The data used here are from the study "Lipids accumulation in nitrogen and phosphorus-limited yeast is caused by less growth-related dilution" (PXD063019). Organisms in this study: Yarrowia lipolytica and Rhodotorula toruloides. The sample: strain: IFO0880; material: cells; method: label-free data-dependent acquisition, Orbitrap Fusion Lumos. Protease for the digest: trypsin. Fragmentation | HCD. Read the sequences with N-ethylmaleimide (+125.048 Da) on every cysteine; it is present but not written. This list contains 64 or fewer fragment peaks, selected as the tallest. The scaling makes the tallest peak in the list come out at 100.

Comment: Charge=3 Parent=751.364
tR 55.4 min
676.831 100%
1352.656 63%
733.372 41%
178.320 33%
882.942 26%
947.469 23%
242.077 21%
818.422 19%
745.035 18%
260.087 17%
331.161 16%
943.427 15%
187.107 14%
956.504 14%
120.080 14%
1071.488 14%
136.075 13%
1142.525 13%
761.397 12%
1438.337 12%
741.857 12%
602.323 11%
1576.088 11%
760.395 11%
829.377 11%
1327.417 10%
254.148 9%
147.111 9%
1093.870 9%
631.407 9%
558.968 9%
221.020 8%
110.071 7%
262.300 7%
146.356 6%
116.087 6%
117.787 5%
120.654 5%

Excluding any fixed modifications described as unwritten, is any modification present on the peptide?
No, nothing to report.

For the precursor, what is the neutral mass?
2251.070 Da. Working: subtract the proton mass 1.00728 from the m/z, then multiply by 3.

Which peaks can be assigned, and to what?
y13++ = 676.831; y13 = 1352.656; y14++ = 733.372; y17++ = 882.942; y18++ = 947.469; b3-H2O = 242.077; y16++ = 818.422; b3 = 260.087; y9 = 943.427; y10 = 1071.488; y11 = 1142.525; y8 = 829.377; y1 = 147.111; immonium H = 110.071

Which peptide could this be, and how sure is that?
1. GSDVEEGLLPLAQNGSGSQHEK (confidence 99%)

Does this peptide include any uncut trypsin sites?
None.

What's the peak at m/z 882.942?
m/z: 882.942 | Ion: y17++ | Description: the last 17 residues (EGLLPLAQNGSGSQHEK), charge 2+

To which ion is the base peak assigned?
m/z 676.831 is identified as y13++, representing the last 13 residues (PLAQNGSGSQHEK), charge 2+.

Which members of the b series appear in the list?
b3.